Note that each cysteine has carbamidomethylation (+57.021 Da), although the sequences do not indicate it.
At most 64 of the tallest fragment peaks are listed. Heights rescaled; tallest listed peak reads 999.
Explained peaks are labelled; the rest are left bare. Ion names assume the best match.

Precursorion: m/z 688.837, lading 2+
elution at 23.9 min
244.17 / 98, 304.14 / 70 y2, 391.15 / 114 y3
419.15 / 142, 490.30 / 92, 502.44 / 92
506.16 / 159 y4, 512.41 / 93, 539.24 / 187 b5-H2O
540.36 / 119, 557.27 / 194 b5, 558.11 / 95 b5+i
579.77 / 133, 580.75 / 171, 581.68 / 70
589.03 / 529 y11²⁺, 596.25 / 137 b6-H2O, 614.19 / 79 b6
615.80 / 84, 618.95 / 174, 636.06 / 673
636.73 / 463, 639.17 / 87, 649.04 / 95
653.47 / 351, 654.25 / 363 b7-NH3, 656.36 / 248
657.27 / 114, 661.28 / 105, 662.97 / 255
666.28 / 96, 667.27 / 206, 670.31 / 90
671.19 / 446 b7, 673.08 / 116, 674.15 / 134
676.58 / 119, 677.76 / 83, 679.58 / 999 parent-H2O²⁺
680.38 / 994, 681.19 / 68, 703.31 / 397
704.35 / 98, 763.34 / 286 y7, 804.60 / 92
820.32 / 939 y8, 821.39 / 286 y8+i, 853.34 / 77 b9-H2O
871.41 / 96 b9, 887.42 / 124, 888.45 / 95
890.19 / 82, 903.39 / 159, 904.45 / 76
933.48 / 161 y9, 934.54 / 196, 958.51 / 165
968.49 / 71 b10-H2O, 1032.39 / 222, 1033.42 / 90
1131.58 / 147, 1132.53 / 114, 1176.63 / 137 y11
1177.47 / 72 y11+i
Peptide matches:
1. TVDQLGGTVDSER, secure, 99%
PTMs: none | Monoisotopic mass: 1375.6579 Da | Explained intensity: 42% | Backbone bonds with an ion: 8 of 12 | Precursor neutral mass: 1375.659 Da | Residues whose order the peaks leave open: T1-V2, D3-Q4, T8-V9, E12-R13

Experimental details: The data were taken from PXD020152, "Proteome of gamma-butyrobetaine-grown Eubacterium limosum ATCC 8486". Sample: Eubacterium limosum. The sample: strain: ATCC 8486; genome: CP019962.1; material: cells; treatment: gamma-butyrobetaine as growth substrate; dose: 50 mM; medium: defined anaerobic low salt medium. Digested with trypsin. The instrument was Orbitrap Fusion. Expect fragment mass errors of up to 0.5 m/z.